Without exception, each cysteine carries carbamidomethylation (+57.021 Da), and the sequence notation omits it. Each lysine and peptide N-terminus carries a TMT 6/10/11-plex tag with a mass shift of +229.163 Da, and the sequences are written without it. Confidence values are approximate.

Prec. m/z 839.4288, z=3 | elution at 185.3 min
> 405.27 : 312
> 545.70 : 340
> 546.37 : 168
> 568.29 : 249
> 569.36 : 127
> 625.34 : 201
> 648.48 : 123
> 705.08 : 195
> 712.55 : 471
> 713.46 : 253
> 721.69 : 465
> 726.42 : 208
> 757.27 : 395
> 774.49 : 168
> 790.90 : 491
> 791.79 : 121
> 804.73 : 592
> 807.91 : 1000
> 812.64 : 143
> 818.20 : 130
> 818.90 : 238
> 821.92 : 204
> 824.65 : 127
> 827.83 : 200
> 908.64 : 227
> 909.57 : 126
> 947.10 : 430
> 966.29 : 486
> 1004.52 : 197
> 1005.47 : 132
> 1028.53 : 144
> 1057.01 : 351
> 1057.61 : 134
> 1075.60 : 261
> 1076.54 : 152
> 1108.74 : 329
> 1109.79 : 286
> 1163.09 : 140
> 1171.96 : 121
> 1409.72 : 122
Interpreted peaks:
* 405.27 = y3
* 568.29 = y4
* 625.34 = y5
* 726.42 = y6
* 1004.52 = y8
* 1075.60 = y9
* 705.08 = y11²⁺
* 804.73 = y13²⁺
* 712.55 = b6
* 908.64 = b8
* 1108.74 = b10
* 721.69 = b12²⁺
* 757.27 = b13²⁺
* 1057.01 = b18²⁺
* 1171.96 = b20²⁺
* 966.29 = b17-H2O²⁺
* 713.46 = b6 13C
* 909.57 = b8 13C
* 1005.47 = y8 13C
* 1076.54 = y9 13C
* 1109.79 = b10 13C
Putative peptide: VAIAGAPVTVWM(ox)AYDTGYTER, probability 90%
Elemental formula: C111[13C]4H175N26[15N]O34S; Precursor neutral mass: 2515.265 Da

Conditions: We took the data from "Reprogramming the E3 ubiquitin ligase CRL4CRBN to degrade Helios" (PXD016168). The analysed material came from Homo sapiens. The study develops small-molecule molecular glues that reprogram the CRL4-CRBN E3 ligase to degrade the Treg transcription factor Helios. Global proteomics in Jurkat cells treated with DMSO (triplicate) or 1 µM of compound ALV1 or ALV2 for 4 hours assesses degradation selectivity, with all conditions multiplexed in one TMT 11-plex pool analysed as 24 fractions. Conditions of this sample: run type: fraction series; strain: Jurkat; material: cells; health: T-cell acute lymphoblastic leukemia cell line; time: 4 hours; tmt channels: vehicle (DMSO) x3, ALV1 1 µM, ALV2 1 µM; fraction: 10. Digestion enzyme: trypsin. Peptides were fragmented with CID and the spectra were recorded on Orbitrap Fusion Lumos. MS2 resolution: low (0.5 m/z tolerance).